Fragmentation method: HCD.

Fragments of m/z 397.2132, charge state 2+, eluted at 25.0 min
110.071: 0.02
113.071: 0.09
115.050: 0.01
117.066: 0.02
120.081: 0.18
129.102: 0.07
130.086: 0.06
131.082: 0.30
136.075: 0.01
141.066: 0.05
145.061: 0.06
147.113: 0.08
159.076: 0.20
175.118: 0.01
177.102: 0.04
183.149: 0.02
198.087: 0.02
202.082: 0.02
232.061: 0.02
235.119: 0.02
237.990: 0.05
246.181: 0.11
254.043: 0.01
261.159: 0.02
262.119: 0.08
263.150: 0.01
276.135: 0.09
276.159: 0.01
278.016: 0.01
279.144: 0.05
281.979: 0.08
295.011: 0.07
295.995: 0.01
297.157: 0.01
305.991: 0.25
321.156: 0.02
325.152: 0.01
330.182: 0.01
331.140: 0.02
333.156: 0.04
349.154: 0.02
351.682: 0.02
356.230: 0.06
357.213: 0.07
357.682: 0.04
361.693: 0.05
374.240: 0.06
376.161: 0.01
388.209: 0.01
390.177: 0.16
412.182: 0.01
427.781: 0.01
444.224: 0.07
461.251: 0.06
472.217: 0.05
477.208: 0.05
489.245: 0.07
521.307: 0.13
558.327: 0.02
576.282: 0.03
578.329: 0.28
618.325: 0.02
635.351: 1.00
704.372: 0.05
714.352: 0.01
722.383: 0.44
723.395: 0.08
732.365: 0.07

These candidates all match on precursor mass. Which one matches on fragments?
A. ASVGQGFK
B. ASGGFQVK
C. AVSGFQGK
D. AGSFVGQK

ASGGFQVK, option B. A count of matched b and y ions gives 5 for A, 10 for B, 3 for C and 4 for D.

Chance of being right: 99%
Peak annotations: 115.050: internal-GG, 117.066: internal-SG-CO, 120.081: F immonium, 129.102: y(1)-H2O, 130.086: y(1)-NH3, 131.082: a(2), 141.066: b(2)-H2O, 145.061: internal-SG, 147.113: y(1), 159.076: b(2), 198.087: b(3)-H2O, 202.082: internal-SGG, 246.181: y(2), 261.159: y(4)++, 262.119: internal-GGF, 276.135: internal-FQ, 333.156: internal-GFQ, 356.230: y(3)-H2O, 357.213: y(3)-NH3, 361.693: y(7)++, 374.240: y(3), 388.209: precursor-H2O++, 390.177: internal-GGFQ, 521.307: y(4), 578.329: y(5), 618.325: y(6)-NH3, 635.351: y(6), 704.372: y(7)-H2O, 722.383: y(7)